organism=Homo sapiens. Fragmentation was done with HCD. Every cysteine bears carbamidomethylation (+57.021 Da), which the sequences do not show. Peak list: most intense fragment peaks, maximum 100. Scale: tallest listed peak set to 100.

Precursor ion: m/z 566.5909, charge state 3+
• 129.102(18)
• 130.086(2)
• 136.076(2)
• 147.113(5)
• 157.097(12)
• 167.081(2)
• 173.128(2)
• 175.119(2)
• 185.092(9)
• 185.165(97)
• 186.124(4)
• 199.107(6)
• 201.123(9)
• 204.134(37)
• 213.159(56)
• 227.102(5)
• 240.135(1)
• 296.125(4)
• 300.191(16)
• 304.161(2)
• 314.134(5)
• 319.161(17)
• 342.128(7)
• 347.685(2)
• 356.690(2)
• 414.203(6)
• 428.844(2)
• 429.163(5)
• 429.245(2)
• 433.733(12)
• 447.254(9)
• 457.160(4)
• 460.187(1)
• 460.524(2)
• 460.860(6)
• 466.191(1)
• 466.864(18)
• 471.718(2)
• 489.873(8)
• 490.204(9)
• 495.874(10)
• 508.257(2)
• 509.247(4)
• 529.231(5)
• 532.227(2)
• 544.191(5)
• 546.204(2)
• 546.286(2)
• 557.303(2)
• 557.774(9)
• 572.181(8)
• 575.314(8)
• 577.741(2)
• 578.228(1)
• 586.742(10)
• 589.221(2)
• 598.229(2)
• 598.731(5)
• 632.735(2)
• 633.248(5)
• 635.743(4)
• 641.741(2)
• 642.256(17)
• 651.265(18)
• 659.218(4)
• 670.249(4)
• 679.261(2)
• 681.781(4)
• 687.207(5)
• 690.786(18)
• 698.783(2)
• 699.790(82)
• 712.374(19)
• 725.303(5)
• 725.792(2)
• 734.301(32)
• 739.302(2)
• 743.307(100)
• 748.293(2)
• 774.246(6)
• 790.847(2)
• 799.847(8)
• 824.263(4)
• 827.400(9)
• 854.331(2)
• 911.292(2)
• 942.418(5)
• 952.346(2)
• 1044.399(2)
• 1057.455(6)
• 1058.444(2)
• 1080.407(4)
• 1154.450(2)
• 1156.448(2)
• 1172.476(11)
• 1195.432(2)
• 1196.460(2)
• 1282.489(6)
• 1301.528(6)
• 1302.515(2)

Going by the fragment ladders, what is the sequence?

The precursor sits at m/z 566.5909 with charge 3+, so the neutral mass is 1696.751 Da.

y series, C-terminal residue first, counted from water plus a proton (19.018):
y1 147.113: +128.095 = K
y2 204.134: +57.021 = G
y3 319.161: +115.027 = D
y4 447.254: +128.093 = K
y5 575.314: +128.060 = Q
y6 712.374: +137.060 = H
y7 827.400: +115.026 = D
y8 942.418: +115.018 = D
y9 1057.455: +115.037 = D
y10 1172.476: +115.021 = D
y11 1301.528: +129.052 = E
From the last y ion to the whole peptide (MH+): 396.23 = residues not identified by this step

b ladder from the N-terminus, baseline proton = 1.007:
b2 213.159: +212.152 = a gap consistent with L/I + V
b3 300.191: +87.032 = S

Between the cleavages of b 300.191 and y 1301.528, by the precursor mass: 97.05 = P

That gives [gap 212.152]SPEDDDDHQKDGK; these steps do not settle the rest.

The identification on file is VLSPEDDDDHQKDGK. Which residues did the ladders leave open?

Gap 212.152 -> VL (212.152)
Whole peptide: calculated 1696.754 Da, measured 1696.751.

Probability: 0.99
Peak assignments:
m/z 129.10: y1-18
m/z 130.09: y1-17
m/z 147.11: y1
m/z 157.10: internal SP-28
m/z 167.08: internal SP-18
m/z 173.13: internal LS-28
m/z 185.09: internal SP
m/z 185.17: a2
m/z 186.12: y2-18
m/z 199.11: internal PE-28
m/z 201.12: internal LS
m/z 204.13: y2
m/z 213.16: b2
m/z 227.10: internal PE
m/z 296.13: internal SPE-18
m/z 300.19: b3
m/z 314.13: internal SPE
m/z 319.16: y3
m/z 342.13: internal PED
m/z 347.69: y6-18^2
m/z 356.69: y6^2
m/z 414.20: y7^2
m/z 429.16: internal SPED
m/z 429.25: y4-18
m/z 447.25: y4
m/z 466.86: y12^3
m/z 471.72: y8^2
m/z 495.87: y13^3
m/z 509.25: internal DHQK
m/z 529.23: y9^2
m/z 557.30: y5-18
m/z 572.18: internal PEDDD
m/z 575.31: y5
m/z 577.74: y10-18^2
m/z 578.23: y10-17^2
m/z 586.74: y10^2
m/z 642.26: y11-18^2
m/z 651.27: y11^2
m/z 687.21: internal PEDDDD
m/z 690.79: y12-18^2
m/z 699.79: y12^2
m/z 712.37: y6
m/z 734.30: y13-18^2
m/z 739.30: b13-17^2
m/z 743.31: y13^2
m/z 790.85: y14-18^2
m/z 799.85: y14^2
m/z 827.40: y7
m/z 942.42: y8
m/z 1057.46: y9
m/z 1172.48: y10
m/z 1301.53: y11